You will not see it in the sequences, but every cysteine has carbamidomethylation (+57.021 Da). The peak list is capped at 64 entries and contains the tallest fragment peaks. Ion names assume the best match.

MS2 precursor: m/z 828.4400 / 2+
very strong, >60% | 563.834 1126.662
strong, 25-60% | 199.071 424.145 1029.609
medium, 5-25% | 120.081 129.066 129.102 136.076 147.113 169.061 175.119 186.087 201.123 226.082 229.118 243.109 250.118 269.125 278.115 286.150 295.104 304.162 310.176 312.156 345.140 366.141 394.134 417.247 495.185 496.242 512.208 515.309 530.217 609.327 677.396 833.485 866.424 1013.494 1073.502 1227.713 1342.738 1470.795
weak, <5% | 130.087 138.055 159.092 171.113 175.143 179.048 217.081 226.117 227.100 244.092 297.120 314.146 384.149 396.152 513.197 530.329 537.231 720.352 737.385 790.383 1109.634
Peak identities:
* 175.12 = y1
* 304.16 = y2
* 417.25 = y3
* 530.33 = y4
* 677.40 = y5
* 833.49 = y7
* 1029.61 = y9
* 515.31 = y9^2
* 1126.66 = y10
* 563.83 = y10^2
* 1227.71 = y11
* 1342.74 = y12
* 1470.80 = y14
* 186.09 = b2
* 243.11 = b3
* 314.15 = b4
* 530.22 = b6
* 286.15 = y2-H2O
* 1109.63 = y10-NH3
* 169.06 = b2-NH3
* 226.08 = b3-NH3
* 297.12 = b4-NH3
* 512.21 = b6-H2O
* 513.20 = b6-NH3
* 129.07 = int. GA
* 199.07 = int. DT-H2O
* 217.08 = int. DT
* 244.09 = int. GAD
* 345.14 = int. GADT
* 120.08 = Imm-F
Rank 1: GQGADTPPVGVFIIER - very strong, 99%
Chemical formula: C74H118N20O23
Theoretical neutral mass: 1654.8679 Da
Matched intensity: 62%
Species: Homo sapiens
Order taken from the database: G1-Q2, P8-V9, G10-V11

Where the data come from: The sample was obtained from Homo sapiens. Conditions of this sample: material: urine; clinical group: healthy; extract: protein fraction (ultrafiltration retentate, digested); fraction: fraction 3-5; method: LC-MS/MS, Q Exactive. The method of fragmentation was HCD.